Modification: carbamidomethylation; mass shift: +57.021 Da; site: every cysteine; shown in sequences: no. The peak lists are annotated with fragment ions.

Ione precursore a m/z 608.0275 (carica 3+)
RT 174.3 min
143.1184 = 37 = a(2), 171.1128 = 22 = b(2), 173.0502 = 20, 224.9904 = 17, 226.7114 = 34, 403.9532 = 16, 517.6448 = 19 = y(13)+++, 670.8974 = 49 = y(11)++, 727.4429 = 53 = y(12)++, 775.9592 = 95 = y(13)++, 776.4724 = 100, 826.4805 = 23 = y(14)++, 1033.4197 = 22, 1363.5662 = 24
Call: GITPLLERWLGNLLAR
Posterior probability: 90%
Runners-up: none
Chemical formula: C84H140N24O21
Error: -1.0 ppm
Share of listed intensity explained: 56%
Bonds covered: 4 of 15
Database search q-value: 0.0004
Observed mass: 1821.061 Da
Order not shown by the fragments: G1-I2, L6-R16

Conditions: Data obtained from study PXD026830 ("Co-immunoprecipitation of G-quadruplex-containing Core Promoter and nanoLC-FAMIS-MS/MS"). The sample was taken from Homo sapiens. Recorded for this sample: strain: HEK293T; material: nuclear extract; extract: pull-down with biotinylated G4-containing core promoter DNA; treatment: TMPyP4; dose: 20 µM. For digestion, trypsin was used. Run on Orbitrap Exploris 480, fragmented with HCD.